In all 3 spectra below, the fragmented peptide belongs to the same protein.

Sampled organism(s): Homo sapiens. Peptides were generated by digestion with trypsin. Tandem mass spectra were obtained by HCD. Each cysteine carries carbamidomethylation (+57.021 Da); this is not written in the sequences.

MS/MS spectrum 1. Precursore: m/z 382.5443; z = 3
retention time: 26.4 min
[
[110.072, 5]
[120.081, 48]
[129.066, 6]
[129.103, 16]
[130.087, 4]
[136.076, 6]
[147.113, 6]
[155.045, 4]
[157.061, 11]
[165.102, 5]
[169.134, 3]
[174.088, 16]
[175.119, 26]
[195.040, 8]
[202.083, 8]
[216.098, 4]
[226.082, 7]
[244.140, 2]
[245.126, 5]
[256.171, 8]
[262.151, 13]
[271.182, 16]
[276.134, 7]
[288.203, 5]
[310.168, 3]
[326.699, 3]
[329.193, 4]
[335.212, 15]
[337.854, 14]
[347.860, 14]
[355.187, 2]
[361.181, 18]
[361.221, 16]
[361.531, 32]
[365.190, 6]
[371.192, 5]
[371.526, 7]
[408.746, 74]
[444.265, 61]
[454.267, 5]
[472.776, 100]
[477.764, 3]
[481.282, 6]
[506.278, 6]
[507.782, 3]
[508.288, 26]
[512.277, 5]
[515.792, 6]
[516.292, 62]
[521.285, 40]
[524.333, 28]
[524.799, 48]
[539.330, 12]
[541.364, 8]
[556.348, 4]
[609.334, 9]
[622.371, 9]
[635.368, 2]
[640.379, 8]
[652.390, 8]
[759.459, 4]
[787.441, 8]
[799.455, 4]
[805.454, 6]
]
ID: NSGAFQPRLR [firm, 99%]
Peak annotations:
[
[110.072, 5] ?
[120.081, 48] Imm-F
[129.066, 6] internal GA
[129.103, 16] ?
[130.087, 4] ?
[136.076, 6] ?
[147.113, 6] ?
[155.045, 4] ?
[157.061, 11] ?
[165.102, 5] ?
[169.134, 3] ?
[174.088, 16] a2
[175.119, 26] y1
[195.040, 8] ?
[202.083, 8] b2
[216.098, 4] internal SGA
[226.082, 7] ?
[244.140, 2] ?
[245.126, 5] ?
[256.171, 8] ?
[262.151, 13] ?
[271.182, 16] y4²⁺
[276.134, 7] internal FQ
[288.203, 5] y2
[310.168, 3] ?
[326.699, 3] y5-NH3²⁺
[329.193, 4] ?
[335.212, 15] y5²⁺
[337.854, 14] ?
[347.860, 14] ?
[355.187, 2] ?
[361.181, 18] ?
[361.221, 16] ?
[361.531, 32] ?
[365.190, 6] ?
[371.192, 5] ?
[371.526, 7] ?
[408.746, 74] y6²⁺
[444.265, 61] y7²⁺
[454.267, 5] ?
[472.776, 100] y8²⁺
[477.764, 3] ?
[481.282, 6] ?
[506.278, 6] ?
[507.782, 3] y9-NH3²⁺
[508.288, 26] ?
[512.277, 5] ?
[515.792, 6] ?
[516.292, 62] y9²⁺
[521.285, 40] ?
[524.333, 28] y4-NH3
[524.799, 48] ?
[539.330, 12] ?
[541.364, 8] y4
[556.348, 4] ?
[609.334, 9] ?
[622.371, 9] ?
[635.368, 2] ?
[640.379, 8] ?
[652.390, 8] y5-NH3
[759.459, 4] ?
[787.441, 8] ?
[799.455, 4] y6-NH3
[805.454, 6] ?
]

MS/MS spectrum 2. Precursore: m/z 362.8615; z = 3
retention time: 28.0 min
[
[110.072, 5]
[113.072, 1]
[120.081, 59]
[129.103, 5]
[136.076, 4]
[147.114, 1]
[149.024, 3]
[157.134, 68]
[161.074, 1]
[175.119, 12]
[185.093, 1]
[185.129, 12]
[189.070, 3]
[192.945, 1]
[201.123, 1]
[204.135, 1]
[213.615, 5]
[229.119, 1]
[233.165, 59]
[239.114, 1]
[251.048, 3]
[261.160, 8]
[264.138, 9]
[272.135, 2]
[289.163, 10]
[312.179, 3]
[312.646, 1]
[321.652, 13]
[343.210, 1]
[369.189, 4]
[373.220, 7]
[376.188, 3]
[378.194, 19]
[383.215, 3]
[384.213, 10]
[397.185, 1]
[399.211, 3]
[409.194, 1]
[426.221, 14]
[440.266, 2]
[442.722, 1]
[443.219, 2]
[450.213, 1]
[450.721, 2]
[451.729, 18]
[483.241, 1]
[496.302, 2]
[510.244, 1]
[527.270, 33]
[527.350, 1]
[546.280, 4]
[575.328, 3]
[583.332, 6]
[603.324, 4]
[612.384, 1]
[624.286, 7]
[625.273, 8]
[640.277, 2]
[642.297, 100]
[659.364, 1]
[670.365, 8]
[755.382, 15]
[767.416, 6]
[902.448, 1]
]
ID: AIFIDTHNR [firm, 99%]
Peak annotations:
[
[110.072, 5] Imm-H
[113.072, 1] ?
[120.081, 59] Imm-F
[129.103, 5] ?
[136.076, 4] ?
[147.114, 1] ?
[149.024, 3] ?
[157.134, 68] a2
[161.074, 1] ?
[175.119, 12] y1
[185.093, 1] ?
[185.129, 12] b2
[189.070, 3] ?
[192.945, 1] ?
[201.123, 1] internal ID-CO
[204.135, 1] ?
[213.615, 5] y3²⁺
[229.119, 1] internal ID
[233.165, 59] internal IF-CO
[239.114, 1] internal TH
[251.048, 3] ?
[261.160, 8] internal IF
[264.138, 9] y4²⁺
[272.135, 2] y2-NH3
[289.163, 10] y2
[312.179, 3] ?
[312.646, 1] y5-H2O²⁺
[321.652, 13] y5²⁺
[343.210, 1] ?
[369.189, 4] y6-H2O²⁺
[373.220, 7] ?
[376.188, 3] internal FID
[378.194, 19] y6²⁺
[383.215, 3] ?
[384.213, 10] ?
[397.185, 1] ?
[399.211, 3] ?
[409.194, 1] y3-NH3
[426.221, 14] y3
[440.266, 2] ?
[442.722, 1] y7-H2O²⁺
[443.219, 2] y7-NH3²⁺
[450.213, 1] ?
[450.721, 2] ?
[451.729, 18] y7²⁺
[483.241, 1] ?
[496.302, 2] ?
[510.244, 1] y4-NH3
[527.270, 33] y4
[527.350, 1] ?
[546.280, 4] ?
[575.328, 3] ?
[583.332, 6] ?
[603.324, 4] ?
[612.384, 1] ?
[624.286, 7] y5-H2O
[625.273, 8] y5-NH3
[640.277, 2] ?
[642.297, 100] y5
[659.364, 1] ?
[670.365, 8] ?
[755.382, 15] y6
[767.416, 6] ?
[902.448, 1] y7
]

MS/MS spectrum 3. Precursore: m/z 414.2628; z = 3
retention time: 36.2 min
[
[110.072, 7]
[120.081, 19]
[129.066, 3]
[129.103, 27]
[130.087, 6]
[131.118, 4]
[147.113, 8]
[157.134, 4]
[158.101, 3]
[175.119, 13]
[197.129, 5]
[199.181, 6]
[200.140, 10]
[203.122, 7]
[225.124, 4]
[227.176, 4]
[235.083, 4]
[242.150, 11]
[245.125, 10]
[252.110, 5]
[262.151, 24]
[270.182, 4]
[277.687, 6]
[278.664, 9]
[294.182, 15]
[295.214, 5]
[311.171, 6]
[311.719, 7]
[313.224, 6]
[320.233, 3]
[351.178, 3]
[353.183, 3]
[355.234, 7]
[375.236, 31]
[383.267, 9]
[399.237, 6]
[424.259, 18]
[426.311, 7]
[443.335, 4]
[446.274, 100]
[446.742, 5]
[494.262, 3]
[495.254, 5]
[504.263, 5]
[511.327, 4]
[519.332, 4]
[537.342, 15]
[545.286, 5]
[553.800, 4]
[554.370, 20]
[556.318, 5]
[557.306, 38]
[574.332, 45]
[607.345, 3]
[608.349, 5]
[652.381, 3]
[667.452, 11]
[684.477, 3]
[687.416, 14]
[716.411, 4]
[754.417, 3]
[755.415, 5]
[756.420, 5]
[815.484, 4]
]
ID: AKLLQLQALSR [firm, 99%]
Peak annotations:
[
[110.072, 7] ?
[120.081, 19] ?
[129.066, 3] ?
[129.103, 27] ?
[130.087, 6] ?
[131.118, 4] ?
[147.113, 8] ?
[157.134, 4] ?
[158.101, 3] ?
[175.119, 13] y1
[197.129, 5] ?
[199.181, 6] internal LL-CO
[200.140, 10] b2
[203.122, 7] ?
[225.124, 4] ?
[227.176, 4] internal LL
[235.083, 4] ?
[242.150, 11] internal LQ
[245.125, 10] y2-NH3
[252.110, 5] ?
[262.151, 24] y2
[270.182, 4] ?
[277.687, 6] b5²⁺
[278.664, 9] y5-H2O²⁺
[294.182, 15] ?
[295.214, 5] b3-H2O
[311.171, 6] ?
[311.719, 7] ?
[313.224, 6] b3
[320.233, 3] ?
[351.178, 3] ?
[353.183, 3] ?
[355.234, 7] internal LLQ
[375.236, 31] y3
[383.267, 9] ?
[399.237, 6] y7-H2O²⁺
[424.259, 18] ?
[426.311, 7] b4
[443.335, 4] ?
[446.274, 100] y4
[446.742, 5] ?
[494.262, 3] ?
[495.254, 5] ?
[504.263, 5] ?
[511.327, 4] ?
[519.332, 4] ?
[537.342, 15] b5-NH3
[545.286, 5] ?
[553.800, 4] ?
[554.370, 20] b5
[556.318, 5] y5-H2O
[557.306, 38] y5-NH3
[574.332, 45] y5
[607.345, 3] ?
[608.349, 5] ?
[652.381, 3] ?
[667.452, 11] b6
[684.477, 3] ?
[687.416, 14] y6
[716.411, 4] ?
[754.417, 3] ?
[755.415, 5] ?
[756.420, 5] ?
[815.484, 4] ?
]

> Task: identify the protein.
Protein Wnt-10b (WNT10B, O00744).

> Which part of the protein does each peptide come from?
AKLLQLQALSR (159-169), AIFIDTHNR (282-290), NSGAFQPRLR (291-300).

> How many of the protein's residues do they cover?
Covered residues: 30/389 (8%).